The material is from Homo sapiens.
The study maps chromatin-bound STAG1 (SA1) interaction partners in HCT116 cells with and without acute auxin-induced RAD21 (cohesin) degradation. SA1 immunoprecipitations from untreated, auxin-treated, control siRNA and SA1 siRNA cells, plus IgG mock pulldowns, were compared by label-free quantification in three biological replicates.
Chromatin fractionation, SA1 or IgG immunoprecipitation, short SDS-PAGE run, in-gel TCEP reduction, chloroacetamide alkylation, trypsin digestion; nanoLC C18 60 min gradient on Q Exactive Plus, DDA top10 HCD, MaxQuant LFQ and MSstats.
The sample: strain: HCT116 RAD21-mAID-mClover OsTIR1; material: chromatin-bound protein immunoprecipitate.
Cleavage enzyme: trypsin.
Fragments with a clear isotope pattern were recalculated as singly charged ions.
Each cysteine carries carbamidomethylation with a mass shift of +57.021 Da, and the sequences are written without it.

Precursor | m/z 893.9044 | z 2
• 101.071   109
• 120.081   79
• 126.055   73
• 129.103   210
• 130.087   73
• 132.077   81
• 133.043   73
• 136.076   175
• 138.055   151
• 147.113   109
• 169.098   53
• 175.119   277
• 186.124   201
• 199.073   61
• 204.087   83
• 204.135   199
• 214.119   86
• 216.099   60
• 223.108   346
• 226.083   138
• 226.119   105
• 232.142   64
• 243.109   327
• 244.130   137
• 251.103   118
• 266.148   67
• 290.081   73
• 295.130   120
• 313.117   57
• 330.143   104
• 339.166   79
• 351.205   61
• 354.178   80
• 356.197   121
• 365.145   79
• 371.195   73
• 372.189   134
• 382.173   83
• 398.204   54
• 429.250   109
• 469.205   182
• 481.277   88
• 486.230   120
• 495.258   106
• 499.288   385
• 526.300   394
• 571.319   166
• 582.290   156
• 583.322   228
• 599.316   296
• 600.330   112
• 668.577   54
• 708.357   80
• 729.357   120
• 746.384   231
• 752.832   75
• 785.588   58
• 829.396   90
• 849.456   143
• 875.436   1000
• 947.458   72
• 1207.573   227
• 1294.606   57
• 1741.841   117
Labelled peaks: 101.071 imm Q, 129.103 y1-18, 130.087 y1-17, 136.076 imm Y, 147.113 y1, 186.124 y2-18, 204.135 y2, 223.108 a2, 251.103 b2, 330.143 NQS internal, 365.145 b3, 429.250 y4, 526.300 y5, 583.322 y6, 729.357 y7-17, 746.384 y7, 947.458 y9, 1207.573 y11, 1294.606 y12
Proposed peptides:
1. SYNQSPYSNYGPPQGK	99%
Mods: none | Formula: C79H111N21O27 | Calculated mass: 1785.7958 Da | Precursor error: -0.9 ppm | Cleavages seen: 11 of 15 | Protein match: Interleukin enhancer-binding factor 3 (ILF3, Q12906) | Position in protein: 758-773 | Species: Homo sapiens | Neutral mass: 1785.794 Da | Residues the ladder does not order: S1-Y2, P6-Y7, S8-N9, P13-Q14